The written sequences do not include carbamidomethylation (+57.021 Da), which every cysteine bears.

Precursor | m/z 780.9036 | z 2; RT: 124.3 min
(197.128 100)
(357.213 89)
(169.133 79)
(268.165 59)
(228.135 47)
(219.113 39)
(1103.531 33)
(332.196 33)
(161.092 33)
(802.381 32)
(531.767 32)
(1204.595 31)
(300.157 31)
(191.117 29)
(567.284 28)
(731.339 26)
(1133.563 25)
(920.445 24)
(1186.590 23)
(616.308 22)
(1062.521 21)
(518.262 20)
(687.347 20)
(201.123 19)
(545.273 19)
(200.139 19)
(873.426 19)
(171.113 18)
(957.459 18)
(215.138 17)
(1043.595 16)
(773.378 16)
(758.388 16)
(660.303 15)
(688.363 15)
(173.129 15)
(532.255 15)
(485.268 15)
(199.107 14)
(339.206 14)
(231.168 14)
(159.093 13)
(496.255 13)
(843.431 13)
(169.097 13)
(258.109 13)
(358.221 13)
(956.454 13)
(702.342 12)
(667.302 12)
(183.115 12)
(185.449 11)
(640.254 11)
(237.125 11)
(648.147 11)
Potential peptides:
#1 AFLADPSAFAAAAPVAA, probability 99%
Modified residues: none; Calculated mass: 1559.7984 Da; Bond coverage: 10 of 16; Measured neutral mass: 1559.793 Da; Specificity: one end was not made by the enzyme; Order not shown by the fragments: A1-F2, A4-D5, P6-S7, P14-V15
Identified fragments: 161.092 [y2], 191.117 [a2], 219.113 [b2], 268.165 [internal APV], 300.157 [internal LAD], 332.196 [b3], 357.213 [y4], 518.262 [b5], 545.273 [internal PSAFAA], 702.342 [b7], 773.378 [b8], 920.445 [b9], 1062.521 [b11], 1133.563 [b12], 1186.590 [b13-18], 1204.595 [b13]

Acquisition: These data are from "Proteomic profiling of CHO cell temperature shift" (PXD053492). This one is from Cricetulus griseus. The sample: strain: CHO-K1 (monoclonal antibody producing); material: cells; medium: SFM-II; treatment: 37 °C (no shift). The sample was digested using trypsin. MS2 spectra: HCD, acquired on Orbitrap Eclipse.